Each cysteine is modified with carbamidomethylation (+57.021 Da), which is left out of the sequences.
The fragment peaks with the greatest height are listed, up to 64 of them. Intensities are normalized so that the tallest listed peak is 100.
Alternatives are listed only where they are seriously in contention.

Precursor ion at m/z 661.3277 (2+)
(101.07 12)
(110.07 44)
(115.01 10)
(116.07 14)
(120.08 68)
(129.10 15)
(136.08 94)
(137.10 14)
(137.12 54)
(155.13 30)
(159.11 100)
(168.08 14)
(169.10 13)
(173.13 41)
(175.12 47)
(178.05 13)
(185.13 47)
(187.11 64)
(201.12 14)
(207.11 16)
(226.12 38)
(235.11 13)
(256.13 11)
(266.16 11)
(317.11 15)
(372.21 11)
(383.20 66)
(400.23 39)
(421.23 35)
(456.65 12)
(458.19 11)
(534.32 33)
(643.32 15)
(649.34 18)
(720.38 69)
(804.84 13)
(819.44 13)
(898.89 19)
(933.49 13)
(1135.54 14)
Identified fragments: immonium H at 110.07; y1-H2O at 137.12; y1 at 155.13; a2 at 159.11; b2-H2O at 169.10; b2 at 187.11; b3-H2O at 256.13; y2-H2O at 266.16; y3 at 421.23; y4 at 534.32; y5 at 649.34; y6 at 720.38; y7 at 819.44; y8 at 933.49; y10 at 1135.54
What it could be:
* VSSDNVADLHEK(+8.01) (confidence 0.99)
Chemical formula: C48[13C]6H88N14[15N]2O22; Precursor mass error: +0.6 ppm; Backbone bonds with an ion: 8 of 11; From protein: Proteasome subunit beta type-5 (PSMB5, P28074); Location: 246-257; Measured neutral mass: 1320.641 Da; Residues whose order the peaks leave open: V1-S2, S3-D4, H10-E11

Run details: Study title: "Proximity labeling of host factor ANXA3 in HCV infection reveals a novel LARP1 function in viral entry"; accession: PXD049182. For digestion, trypsin was used. Data were collected with HCD fragmentation on Q Exactive.